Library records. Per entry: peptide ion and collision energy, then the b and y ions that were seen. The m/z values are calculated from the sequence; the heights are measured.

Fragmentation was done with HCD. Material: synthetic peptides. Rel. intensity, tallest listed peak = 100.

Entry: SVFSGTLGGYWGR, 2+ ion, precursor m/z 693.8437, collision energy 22
[175.119,2] = y1+
[187.108,22] = b2+
[232.140,10] = y2+
[334.176,19] = b3+
[418.220,12] = y3+
[421.208,11] = b4+
[478.230,3] = b5+
[483.743,1] = y9++
[527.259,4] = y10++
[579.277,11] = b6+
[581.283,8] = y4+
[600.793,100] = y11++
[638.305,24] = y5+
[650.328,2] = y12++
[692.361,13] = b7+
[695.326,94] = y6+
[749.383,6] = b8+
[806.404,2] = b9+
[808.410,29] = y7+
[909.458,17] = y8+
[966.479,31] = y9+
[969.468,4] = b10+
[1053.511,38] = y10+
[1155.547,3] = b11+
[1200.580,26] = y11+

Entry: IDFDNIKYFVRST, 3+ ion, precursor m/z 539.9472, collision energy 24
[120.066,1] = y1+
[229.118,21] = b2+
[363.199,1] = y3+
[450.751,1] = y7++
[462.267,3] = y4+
[564.314,5] = y9++
[605.257,2] = b5+
[609.336,4] = y5+
[621.828,7] = y10++
[695.362,72] = y11++
[752.875,100] = y12++
[772.399,7] = y6+
[900.494,3] = y7+

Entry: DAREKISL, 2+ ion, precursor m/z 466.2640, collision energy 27
[132.102,15] = y1+
[187.071,3] = b2+
[219.134,94] = y2+
[300.659,2] = b5++
[332.218,4] = y3+
[357.201,30] = b6++
[373.232,2] = y6++
[400.717,54] = b7++
[408.751,100] = y7++
[460.313,2] = y4+
[472.215,6] = b4+
[589.356,2] = y5+
[600.310,51] = b5+
[713.394,90] = b6+
[745.457,2] = y6+
[800.426,8] = b7+

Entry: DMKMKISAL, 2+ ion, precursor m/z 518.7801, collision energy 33
[132.102,78] = y1+
[203.139,54] = y2+
[247.075,19] = b2+
[290.171,14] = y3+
[375.170,13] = b3+
[395.746,70] = y7++
[417.714,8] = b7++
[453.233,15] = b8++
[461.267,69] = y8++
[506.210,36] = b4+
[634.305,15] = b5+
[662.391,100] = y6+
[747.389,22] = b6+
[790.486,79] = y7+
[834.421,11] = b7+
[905.458,11] = b8+
[921.526,1] = y8+

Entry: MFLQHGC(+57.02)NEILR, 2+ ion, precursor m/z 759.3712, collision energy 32
[175.119,29] = y1+
[279.116,48] = b2+
[392.200,10] = b3+
[499.745,52] = y8++
[563.775,10] = y9++
[620.317,39] = y10++
[657.318,6] = b5+
[693.851,16] = y11++
[804.403,19] = y6+
[861.425,100] = y7+
[998.484,97] = y8+
[1126.542,35] = y9+
[1239.626,23] = y10+

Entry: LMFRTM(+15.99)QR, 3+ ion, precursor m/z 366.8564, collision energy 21
[175.119,1] = y1+
[245.132,3] = b2+
[354.185,2] = y5++
[427.719,100] = y6++
[493.239,89] = y7++

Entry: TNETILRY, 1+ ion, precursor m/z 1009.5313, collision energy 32
[216.098,42] = b2+
[345.140,50] = b3+
[446.188,100] = b4+
[559.272,33] = b5+
[564.350,22] = y4+
[665.398,100] = y5+
[828.457,64] = b7+

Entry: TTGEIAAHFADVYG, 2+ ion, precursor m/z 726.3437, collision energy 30
[203.103,33] = b2+
[239.103,100] = y2+
[260.124,5] = b3+
[389.167,21] = b4+
[557.762,33] = b11++
[644.325,4] = b7+
[781.384,13] = b8+
[808.362,4] = y7+
[928.452,12] = b9+
[950.437,9] = y9+
[999.489,10] = b10+
[1063.521,6] = y10+
[1114.516,93] = b11+
[1213.585,71] = b12+
[1249.585,12] = y12+

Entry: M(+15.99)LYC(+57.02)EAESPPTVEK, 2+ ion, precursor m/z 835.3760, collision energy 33
[147.113,6] = y1+
[261.127,40] = b2+
[276.155,9] = y2+
[375.224,6] = y3+
[424.190,51] = b3+
[476.271,3] = y4+
[573.324,12] = y5+
[584.221,4] = b4+
[623.785,1] = y11++
[670.377,100] = y6+
[705.316,1] = y12++
[713.263,3] = b5+
[757.409,36] = y7+
[784.300,2] = b6+
[886.452,13] = y8+
[913.343,2] = b7+
[957.489,28] = y9+
[1000.375,3] = b8+
[1086.531,18] = y10+
[1246.562,27] = y11+
[1409.625,16] = y12+
[1522.709,1] = y13+

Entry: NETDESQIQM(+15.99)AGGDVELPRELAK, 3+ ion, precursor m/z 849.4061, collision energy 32
[147.113,25] = y1+
[218.150,11] = y2+
[244.093,100] = b2+
[331.234,7] = y3+
[345.140,29] = b3+
[357.219,11] = y6++
[413.761,10] = y7++
[460.167,15] = b4+
[478.282,6] = y8++
[527.816,8] = y9++
[585.330,8] = y10++
[589.210,10] = b5+
[613.841,7] = y11++
[616.378,6] = y5+
[642.351,22] = y12++
[677.870,32] = y13++
[713.430,94] = y6+
[751.388,36] = y14++
[804.301,8] = b7+
[815.417,33] = y15++
[826.515,40] = y7+
[871.959,36] = y16++
[935.988,8] = y17++
[955.557,32] = y8+
[979.504,35] = y18++
[1044.026,21] = y19++
[1054.625,33] = y9+
[1101.539,21] = y20++
[1152.063,50] = y21++
[1169.652,10] = y10+
[1226.674,21] = y11+
[1283.695,56] = y12+
[1354.733,38] = y13+
[1501.768,17] = y14+
[1629.827,7] = y15+

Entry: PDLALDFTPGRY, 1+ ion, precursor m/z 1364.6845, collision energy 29
[213.087,1] = b2+
[326.171,3] = b3+
[338.182,1] = y2+
[397.208,5] = b4+
[492.257,13] = y4+
[510.292,3] = b5+
[593.304,6] = y5+
[625.319,7] = b6+
[740.373,100] = y6+
[772.388,3] = b7+
[855.400,9] = y7+
[873.435,7] = b8+
[968.484,1] = y8+
[1039.521,2] = y9+
[1152.605,84] = y10+
[1183.611,10] = b11+
[1267.632,2] = y11+

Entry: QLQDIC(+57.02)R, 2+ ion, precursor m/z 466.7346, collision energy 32
[175.119,24] = y1+
[242.150,11] = b2+
[335.150,50] = y2+
[346.163,3] = y5++
[370.208,2] = b3+
[448.234,59] = y3+
[563.261,83] = y4+
[691.319,100] = y5+
[804.403,13] = y6+

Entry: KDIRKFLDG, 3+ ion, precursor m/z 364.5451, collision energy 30
[191.066,100] = y2+
[244.129,16] = b2+
[257.161,6] = b4++
[304.150,4] = y3+
[321.208,3] = b5++
[368.211,3] = y6++
[394.742,24] = b6++
[424.753,82] = y7++
[451.285,20] = b7++
[482.267,90] = y8++
[508.798,4] = b8++
[513.314,31] = b4+
[579.314,3] = y5+
[641.409,7] = b5+
[735.415,3] = y6+
[788.478,4] = b6+